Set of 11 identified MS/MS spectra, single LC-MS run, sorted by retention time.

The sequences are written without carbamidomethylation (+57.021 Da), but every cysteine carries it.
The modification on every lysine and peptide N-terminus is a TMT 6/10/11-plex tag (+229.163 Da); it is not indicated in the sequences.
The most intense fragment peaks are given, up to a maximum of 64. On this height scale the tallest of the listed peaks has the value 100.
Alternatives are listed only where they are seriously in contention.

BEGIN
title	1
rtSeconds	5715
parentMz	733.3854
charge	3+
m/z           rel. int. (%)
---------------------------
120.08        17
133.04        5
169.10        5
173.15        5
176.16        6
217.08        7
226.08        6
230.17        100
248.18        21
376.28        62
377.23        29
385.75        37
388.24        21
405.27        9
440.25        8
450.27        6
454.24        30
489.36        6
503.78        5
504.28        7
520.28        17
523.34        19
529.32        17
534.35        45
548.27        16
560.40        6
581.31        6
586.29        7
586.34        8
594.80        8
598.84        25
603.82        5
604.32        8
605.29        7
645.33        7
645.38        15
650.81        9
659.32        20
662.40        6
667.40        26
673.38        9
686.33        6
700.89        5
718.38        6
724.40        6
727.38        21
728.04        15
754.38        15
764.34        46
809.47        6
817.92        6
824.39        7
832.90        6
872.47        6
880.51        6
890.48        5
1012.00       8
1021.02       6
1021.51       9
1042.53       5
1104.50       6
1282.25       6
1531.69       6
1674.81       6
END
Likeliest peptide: RRLDECEEAFQGTK picked at isotope +1 99%
Elemental formula: C87[13C]8H155N25[15N]2O30S
Species: Homo sapiens
Neutral mass: 2197.134 Da (M+1 peak)
Fragment matches: 230.17 intact tag, 376.28 y1, 534.35 y3, 385.75 b4++, 377.23 b4-NH3++, 727.38 p-NH3+++, 659.32 b8++, 120.08 imm(F), 645.38 y4-NH3, 650.81 b8-NH3++, 594.80 b7++, 586.29 b7-NH3++, 809.47 y5, 880.51 y6, 662.40 y4, 686.33 b9-NH3++, 450.27 b5++, 133.04 imm(C(cam)), 1042.53 b6-NH3

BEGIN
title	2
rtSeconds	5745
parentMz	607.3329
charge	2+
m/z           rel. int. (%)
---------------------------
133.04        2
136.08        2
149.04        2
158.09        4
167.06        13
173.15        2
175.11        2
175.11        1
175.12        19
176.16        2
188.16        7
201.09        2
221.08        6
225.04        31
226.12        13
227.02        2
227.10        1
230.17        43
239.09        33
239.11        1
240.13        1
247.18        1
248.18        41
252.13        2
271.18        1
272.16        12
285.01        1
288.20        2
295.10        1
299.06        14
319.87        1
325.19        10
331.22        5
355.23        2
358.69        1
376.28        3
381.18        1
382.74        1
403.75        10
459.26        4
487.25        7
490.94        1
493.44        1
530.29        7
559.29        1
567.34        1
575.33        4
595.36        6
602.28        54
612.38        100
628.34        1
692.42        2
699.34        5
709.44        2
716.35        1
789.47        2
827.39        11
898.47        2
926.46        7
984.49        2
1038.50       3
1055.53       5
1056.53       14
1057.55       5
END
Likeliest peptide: PCDPQVIR 99%
Elemental formula: C49[13C]4H89N14[15N]O15S
Error: +2.0 ppm
Species: Homo sapiens
Neutral mass: 1212.651 Da
Fragment matches: 612.38 y5, 602.28 b3, 230.17 intact tag, 175.12 y1, 226.12 int. PQ, 827.39 b5, 325.19 int. PQV, 926.46 b6, 487.25 b2, 595.36 y5-NH3, 699.34 b4, 158.09 y1-NH3, 459.26 a2, 898.47 a6, 288.20 y2, 133.04 imm(C(cam)), 271.18 y2-NH3

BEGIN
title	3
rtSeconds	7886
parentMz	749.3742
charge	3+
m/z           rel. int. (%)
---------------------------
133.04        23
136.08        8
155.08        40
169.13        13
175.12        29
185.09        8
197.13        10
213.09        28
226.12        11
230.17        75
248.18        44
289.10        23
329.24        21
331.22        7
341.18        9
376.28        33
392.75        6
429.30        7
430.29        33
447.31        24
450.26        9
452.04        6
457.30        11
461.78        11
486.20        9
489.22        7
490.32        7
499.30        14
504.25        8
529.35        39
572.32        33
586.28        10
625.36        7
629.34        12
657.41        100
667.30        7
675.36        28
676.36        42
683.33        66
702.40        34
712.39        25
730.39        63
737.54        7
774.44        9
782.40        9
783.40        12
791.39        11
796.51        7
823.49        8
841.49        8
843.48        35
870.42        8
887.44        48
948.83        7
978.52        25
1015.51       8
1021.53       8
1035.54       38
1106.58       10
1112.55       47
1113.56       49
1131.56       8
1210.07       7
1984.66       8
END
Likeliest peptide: VQDGTLCQPGAPDICVAGR picked at isotope +3 85%
Elemental formula: C90[13C]4H156N27[15N]O31S2
Species: Homo sapiens
Neutral mass: 2245.101 Da (M+3 peak)
Fragment matches: 230.17 intact tag, 730.39 b5, 1113.56 b8-H2O, 887.44 y8, 1112.55 y11, 676.36 y6 isotope, 843.48 b6, 702.40 a5, 572.32 b3, 175.12 y1, 675.36 y6, 712.39 b5-H2O, 133.04 imm(C(cam)), 329.24 b1, 629.34 b4, 226.12 int. PGA, 457.30 b2, 486.20 int. PDIC, 1131.56 b8, 1015.51 y10, 870.42 y8-NH3, 429.30 a2

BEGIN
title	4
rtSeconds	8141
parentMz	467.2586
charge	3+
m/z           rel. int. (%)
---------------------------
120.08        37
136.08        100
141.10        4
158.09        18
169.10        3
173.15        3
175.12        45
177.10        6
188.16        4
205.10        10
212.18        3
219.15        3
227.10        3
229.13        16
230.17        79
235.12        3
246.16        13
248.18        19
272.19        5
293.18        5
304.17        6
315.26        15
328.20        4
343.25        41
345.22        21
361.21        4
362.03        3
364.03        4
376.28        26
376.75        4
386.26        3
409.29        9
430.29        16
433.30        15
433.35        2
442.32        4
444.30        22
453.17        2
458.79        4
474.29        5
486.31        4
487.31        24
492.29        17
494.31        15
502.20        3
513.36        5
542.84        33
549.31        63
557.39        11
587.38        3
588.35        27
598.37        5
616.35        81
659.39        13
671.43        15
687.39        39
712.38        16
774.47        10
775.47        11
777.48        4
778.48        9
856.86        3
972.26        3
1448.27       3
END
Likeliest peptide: LSGEAYGFVAR picked at isotope +1 99%
Elemental formula: C61[13C]4H100N15[15N]O18
Species: Homo sapiens
Neutral mass: 1398.754 Da (M+1 peak)
Fragment matches: 136.08 imm(Y), 616.35 b4, 230.17 intact tag, 549.31 y5, 175.12 y1, 343.25 b1, 687.39 b5, 120.08 imm(F), 588.35 a4, 487.31 b3, 345.22 y3, 158.09 y1-NH3, 492.29 y4, 229.13 y2-NH3, 430.29 b2, 712.38 y6, 315.26 a1, 659.39 a5, 246.16 y2, 205.10 int. GF, 304.17 int. GFV, 177.10 int. GF-CO, 328.20 y3-NH3

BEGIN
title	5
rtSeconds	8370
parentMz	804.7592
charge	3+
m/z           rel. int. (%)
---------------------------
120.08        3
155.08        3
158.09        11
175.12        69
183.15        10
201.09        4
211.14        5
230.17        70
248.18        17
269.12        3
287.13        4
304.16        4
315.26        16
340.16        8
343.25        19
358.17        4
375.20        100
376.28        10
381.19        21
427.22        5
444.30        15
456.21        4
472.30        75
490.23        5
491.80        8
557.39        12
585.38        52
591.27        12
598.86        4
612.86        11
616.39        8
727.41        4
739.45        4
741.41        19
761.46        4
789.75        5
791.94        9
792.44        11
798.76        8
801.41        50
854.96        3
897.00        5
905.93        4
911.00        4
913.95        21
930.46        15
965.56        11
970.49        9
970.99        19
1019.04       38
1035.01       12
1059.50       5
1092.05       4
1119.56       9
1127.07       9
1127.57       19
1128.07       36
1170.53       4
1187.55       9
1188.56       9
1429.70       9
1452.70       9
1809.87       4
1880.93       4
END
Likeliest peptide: LEIPGSRLEQEEPLTDAER picked at isotope +1 99%
Elemental formula: C100[13C]4H172N27[15N]O37
Species: Homo sapiens
Neutral mass: 2411.256 Da (M+1 peak)
Fragment matches: 375.20 y3, 472.30 b2, 230.17 intact tag, 175.12 y1, 585.38 b3, 801.41 y7, 1019.04 b16++, 913.95 y16++, 741.41 b11++, 343.25 b1, 970.99 y17++ isotope, 315.26 a1, 930.46 y8, 444.30 a2, 591.27 y5, 557.39 a3, 1035.01 y18++, 158.09 y1-NH3, 612.86 b9++, 965.56 b7-NH3, 183.15 int. IP-CO, 970.49 y17++, 1188.56 y10 isotope, 1187.55 y10, 491.80 b7++, 798.76 p-NH3+++, 490.23 y4, 427.22 int. PLTD, 211.14 int. IP, 1059.50 y9, 201.09 int. AE, 1809.87 y16-NH3, 287.13 y2-NH3, 911.00 b14++, 358.17 y3-NH3, 304.16 y2, 1170.53 y10-NH3, 739.45 b5, 155.08 int. PG

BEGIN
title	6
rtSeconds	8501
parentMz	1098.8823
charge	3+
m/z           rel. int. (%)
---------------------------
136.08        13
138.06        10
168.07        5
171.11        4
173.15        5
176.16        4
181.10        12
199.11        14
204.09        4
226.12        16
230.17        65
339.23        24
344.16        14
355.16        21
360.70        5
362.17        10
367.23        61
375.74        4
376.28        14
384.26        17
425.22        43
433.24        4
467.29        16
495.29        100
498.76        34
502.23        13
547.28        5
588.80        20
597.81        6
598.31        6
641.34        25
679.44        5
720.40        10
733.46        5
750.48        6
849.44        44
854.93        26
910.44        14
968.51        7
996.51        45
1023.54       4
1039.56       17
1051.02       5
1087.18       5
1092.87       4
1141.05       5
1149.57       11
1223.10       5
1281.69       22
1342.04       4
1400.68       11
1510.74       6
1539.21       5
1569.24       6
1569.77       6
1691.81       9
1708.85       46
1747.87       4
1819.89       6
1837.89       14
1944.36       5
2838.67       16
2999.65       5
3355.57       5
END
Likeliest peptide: HQPQEFPTYVEPTNDEICEAFRK picked at isotope +1 99%
Elemental formula: C141[13C]8H223N35[15N]2O45S
Neutral mass: 3293.625 Da (M+1 peak)
Fragment matches: 495.29 b2, 230.17 intact tag, 367.23 b1, 1708.85 y12, 996.51 b6, 849.44 b5, 425.22 b5++, 498.76 b6++, 854.93 y12++, 641.34 y8++, 339.23 a1, 1281.69 y8, 355.16 int. PQE, 588.80 b8-H2O++, 1039.56 y6, 226.12 int. QP, 467.29 a2, 1837.89 y13, 344.16 int. PTY-H2O, 910.44 y13-H2O++, 376.28 y1, 199.11 int. PT, 136.08 imm(Y), 502.23 int. PQEF, 181.10 int. PT-H2O, 1149.57 y17++, 720.40 b4, 362.17 int. PTY, 968.51 a6, 598.31 b8++ isotope, 597.81 b8++, 1510.74 y10, 750.48 y4, 1819.89 y13-H2O, 1223.10 y18++, 733.46 y4-NH3, 1141.05 y17-NH3++, 547.28 b7++, 679.44 y3, 360.70 b4++, 375.74 y4++, 1092.87 p-NH3+++, 171.11 int. PT-CO

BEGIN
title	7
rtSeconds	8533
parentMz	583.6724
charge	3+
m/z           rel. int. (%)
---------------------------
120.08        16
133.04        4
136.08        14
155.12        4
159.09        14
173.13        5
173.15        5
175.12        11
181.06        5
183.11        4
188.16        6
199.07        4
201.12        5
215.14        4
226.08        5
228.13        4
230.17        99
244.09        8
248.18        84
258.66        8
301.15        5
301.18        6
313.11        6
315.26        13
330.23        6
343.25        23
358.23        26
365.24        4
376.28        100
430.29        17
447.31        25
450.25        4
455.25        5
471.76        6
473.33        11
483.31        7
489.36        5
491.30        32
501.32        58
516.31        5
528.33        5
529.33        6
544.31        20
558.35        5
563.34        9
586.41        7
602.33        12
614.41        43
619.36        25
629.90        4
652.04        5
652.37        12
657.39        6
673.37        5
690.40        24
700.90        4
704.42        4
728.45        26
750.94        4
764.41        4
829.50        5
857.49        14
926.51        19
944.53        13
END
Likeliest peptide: LSALNESLAQDK picked at isotope +2 99%
Elemental formula: C70[13C]8H133N17[15N]2O25
Neutral mass: 1747.995 Da (M+2 peak)
Fragment matches: 376.28 y1, 230.17 intact tag, 501.32 b3, 614.41 b4, 491.30 y2, 728.45 b5, 619.36 y3, 690.40 y4, 343.25 b1, 926.51 b7-H2O, 430.29 b2, 857.49 b6, 315.26 a1, 944.53 b7, 602.33 y3-NH3, 473.33 a3, 244.09 int. NE, 483.31 b3-H2O, 586.41 a4, 301.18 y3-H2O++, 226.08 int. NE-H2O, 673.37 y4-NH3, 173.13 int. SL-CO, 829.50 a6, 201.12 int. SL, 228.13 int. LN, 183.11 int. SL-H2O

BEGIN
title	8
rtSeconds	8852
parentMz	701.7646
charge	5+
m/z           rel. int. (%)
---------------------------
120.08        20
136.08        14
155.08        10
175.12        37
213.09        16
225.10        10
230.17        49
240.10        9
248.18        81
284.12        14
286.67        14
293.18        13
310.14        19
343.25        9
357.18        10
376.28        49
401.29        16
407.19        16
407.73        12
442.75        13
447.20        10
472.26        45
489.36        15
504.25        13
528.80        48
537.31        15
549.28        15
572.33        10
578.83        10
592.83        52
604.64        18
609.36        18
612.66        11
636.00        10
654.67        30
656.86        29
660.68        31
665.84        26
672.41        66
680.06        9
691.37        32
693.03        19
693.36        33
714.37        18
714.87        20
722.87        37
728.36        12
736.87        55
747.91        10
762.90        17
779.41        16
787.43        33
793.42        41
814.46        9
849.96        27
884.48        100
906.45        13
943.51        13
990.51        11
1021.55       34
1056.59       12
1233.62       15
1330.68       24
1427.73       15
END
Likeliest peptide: RGEIEELQQCLLHSGPPPPDHPDAAEILR picked at isotope +1 99%
Elemental formula: C149[13C]4H244N43[15N]O48S
Species: Homo sapiens
Neutral mass: 3503.787 Da (M+1 peak)
Fragment matches: 884.48 y8, 672.41 y6, 736.87 b10++, 592.83 b8++, 230.17 intact tag, 528.80 b7++, 472.26 b6++, 793.42 b11++, 175.12 y1, 1021.55 y9, 693.36 b16+++ isotope, 787.43 y7, 660.68 b15+++, 656.86 b9++, 849.96 b12++, 665.84 y12++, 1330.68 y12, 714.87 y13++ isotope, 693.03 b16+++, 310.14 int. PPD, 714.37 y13++, 762.90 y14++, 401.29 y3, 213.09 int. PD, 407.19 int. PPPD, 1427.73 y13, 1233.62 y11, 286.67 b3++, 284.12 int. PDA, 504.25 int. PPPPD, 442.75 y8++, 943.51 b6, 1056.59 b7, 407.73 b5++, 728.36 b10-NH3++, 612.66 b13+++, 990.51 b15++, 447.20 int. PPDH, 225.10 int. HS, 155.08 int. GP, 572.33 b3, 814.46 b5

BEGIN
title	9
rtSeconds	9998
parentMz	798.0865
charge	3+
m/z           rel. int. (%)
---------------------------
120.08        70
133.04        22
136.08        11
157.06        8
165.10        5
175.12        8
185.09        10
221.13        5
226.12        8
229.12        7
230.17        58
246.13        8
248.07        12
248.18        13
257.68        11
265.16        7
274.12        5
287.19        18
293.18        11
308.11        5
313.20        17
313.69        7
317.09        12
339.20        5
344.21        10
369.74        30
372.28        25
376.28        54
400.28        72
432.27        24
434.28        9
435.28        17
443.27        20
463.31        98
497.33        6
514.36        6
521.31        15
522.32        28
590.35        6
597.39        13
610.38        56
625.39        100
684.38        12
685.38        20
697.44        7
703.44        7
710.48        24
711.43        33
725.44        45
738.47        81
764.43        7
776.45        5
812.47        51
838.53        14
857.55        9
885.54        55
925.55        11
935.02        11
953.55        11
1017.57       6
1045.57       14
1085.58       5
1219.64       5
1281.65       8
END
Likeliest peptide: GLPQLFCSSSCLTTFSK picked at isotope +1 99%
Elemental formula: C100[13C]8H173N23[15N]2O31S2
Species: Homo sapiens
Neutral mass: 2391.238 Da (M+1 peak)
Fragment matches: 625.39 b4, 463.31 y2, 738.47 b5, 400.28 b2, 120.08 imm(F), 230.17 intact tag, 610.38 y3, 885.54 b6, 376.28 y1, 812.47 y5, 711.43 y4, 372.28 a2, 710.48 a5, 133.04 imm(C(cam)), 287.19 b1, 1045.57 b7, 597.39 a4, 248.07 int. CS, 925.55 y6, 857.55 a6, 246.13 int. CL-CO, 226.12 int. PQ, 497.33 b3, 1017.57 a7, 1085.58 y7, 339.20 int. LPQ, 308.11 int. FC, 274.12 int. CL, 1219.64 b9

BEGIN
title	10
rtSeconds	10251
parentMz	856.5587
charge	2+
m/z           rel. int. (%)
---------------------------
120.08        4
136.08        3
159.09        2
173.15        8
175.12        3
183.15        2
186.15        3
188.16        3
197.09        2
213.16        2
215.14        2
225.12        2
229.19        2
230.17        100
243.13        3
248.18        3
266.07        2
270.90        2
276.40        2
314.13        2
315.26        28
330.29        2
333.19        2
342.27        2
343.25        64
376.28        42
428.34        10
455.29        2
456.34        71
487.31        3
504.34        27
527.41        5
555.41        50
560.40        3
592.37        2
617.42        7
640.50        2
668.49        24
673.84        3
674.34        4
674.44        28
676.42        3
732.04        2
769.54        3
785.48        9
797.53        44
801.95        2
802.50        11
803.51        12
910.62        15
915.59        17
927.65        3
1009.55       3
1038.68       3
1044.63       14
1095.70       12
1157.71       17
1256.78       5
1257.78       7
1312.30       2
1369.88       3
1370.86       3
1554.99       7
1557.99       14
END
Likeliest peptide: LLVLELQGLQK 99%
Elemental formula: C74[13C]8H144N16[15N]2O20
Error: +0.9 ppm
Species: Homo sapiens
Neutral mass: 1711.103 Da
Fragment matches: 230.17 intact tag, 456.34 b2, 343.25 b1, 555.41 b3, 797.53 b5, 376.28 y1, 674.44 y4, 315.26 a1, 504.34 y2, 668.49 b4, 1157.71 y8, 915.59 y6, 910.62 b6, 1044.63 y7, 1095.70 b8, 802.50 y5, 428.34 a2, 785.48 y5-NH3, 617.42 y3, 1256.78 y9, 527.41 a3, 1038.68 b7, 487.31 y2-NH3, 243.13 int. LE, 769.54 a5, 213.16 int. LV, 225.12 int. LE-H2O, 455.29 int. LVLE, 640.50 a4, 215.14 int. LE-CO

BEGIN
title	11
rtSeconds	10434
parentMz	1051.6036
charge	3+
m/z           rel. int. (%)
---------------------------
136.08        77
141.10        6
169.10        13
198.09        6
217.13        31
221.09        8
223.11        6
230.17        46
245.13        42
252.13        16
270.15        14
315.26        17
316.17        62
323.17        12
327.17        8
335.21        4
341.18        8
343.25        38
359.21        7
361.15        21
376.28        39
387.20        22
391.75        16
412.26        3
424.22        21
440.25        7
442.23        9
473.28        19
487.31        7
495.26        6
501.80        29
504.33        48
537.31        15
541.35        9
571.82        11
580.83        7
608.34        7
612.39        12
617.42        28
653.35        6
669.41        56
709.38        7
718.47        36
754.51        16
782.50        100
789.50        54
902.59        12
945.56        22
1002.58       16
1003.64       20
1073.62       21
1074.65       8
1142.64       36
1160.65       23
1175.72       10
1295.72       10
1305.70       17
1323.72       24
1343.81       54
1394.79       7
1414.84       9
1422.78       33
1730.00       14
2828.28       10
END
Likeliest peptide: IPTAGIYGASYVPFAAPATATIATLQK picked at isotope +1 99%
Elemental formula: C142[13C]8H237N31[15N]2O40
Species: Homo sapiens
Neutral mass: 3151.789 Da (M+1 peak)
Fragment matches: 782.50 b6, 136.08 imm(Y), 316.17 int. PFA, 669.41 b5, 789.50 y5, 1343.81 y11, 504.33 y2, 230.17 intact tag, 245.13 int. PF, 376.28 y1, 343.25 b1, 1142.64 b10-H2O, 718.47 y4, 1422.78 b12, 217.13 int. PF-CO, 617.42 y3, 1323.72 b11, 1160.65 b10, 945.56 b7, 387.20 int. PFAA, 1073.62 b9, 1003.64 y7, 1305.70 b11-H2O, 315.26 a1, 252.13 int. PTA-H2O, 1002.58 b8, 754.51 a6, 270.15 int. PTA, 1730.00 y15, 169.10 int. AP, 902.59 y6, 612.39 b4, 1295.72 a11, 1175.72 y9, 442.23 int. PATAT, 1414.84 y12, 541.35 b3, 327.17 int. PTAG, 221.09 int. YG, 341.18 int. APAT, 440.25 int. PTAGI, 1394.79 a12, 487.31 y2-NH3, 141.10 int. AP-CO

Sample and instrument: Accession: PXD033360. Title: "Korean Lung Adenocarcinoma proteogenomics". In terms of species, the sample is from Homo sapiens. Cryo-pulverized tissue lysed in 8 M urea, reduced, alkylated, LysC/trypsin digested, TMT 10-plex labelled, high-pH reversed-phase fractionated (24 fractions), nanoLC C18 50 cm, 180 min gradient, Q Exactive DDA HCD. Experimental condition: material: lung tissue; clinical group: never-smoker lung adenocarcinoma without EGFR or ALK alteration; extract: tryptic peptides, high-pH reversed-phase fraction, global proteome; fraction: 3. The peptides come from proteins digested with trypsin. The peptide ions were fragmented by HCD; the mass spectrometer was Q Exactive.